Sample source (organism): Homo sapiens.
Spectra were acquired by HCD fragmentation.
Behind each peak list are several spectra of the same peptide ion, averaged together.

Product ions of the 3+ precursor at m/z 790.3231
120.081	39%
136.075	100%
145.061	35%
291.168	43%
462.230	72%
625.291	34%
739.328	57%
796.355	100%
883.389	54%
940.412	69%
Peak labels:
120.081 → imm. F
136.075 → imm. Y
145.061 → internal-SG
291.168 → y_3
462.230 → y_6
625.291 → y_7
739.328 → y_9
796.355 → y_10
883.389 → y_11
940.412 → y_12
Top hit: FGGESGGSYGGGEEASGSGGGYGGGSGK
Match confidence: good, 90%
Modified residues: none | Calculated monoisotopic mass: 2367.9476 Da | Explained intensity: 100% | Bond coverage: 7 of 27 | Source protein: Keratin, type I cytoskeletal 9 (KRT9, P35527) | Protein positions: 592-619 | Taxon: Homo sapiens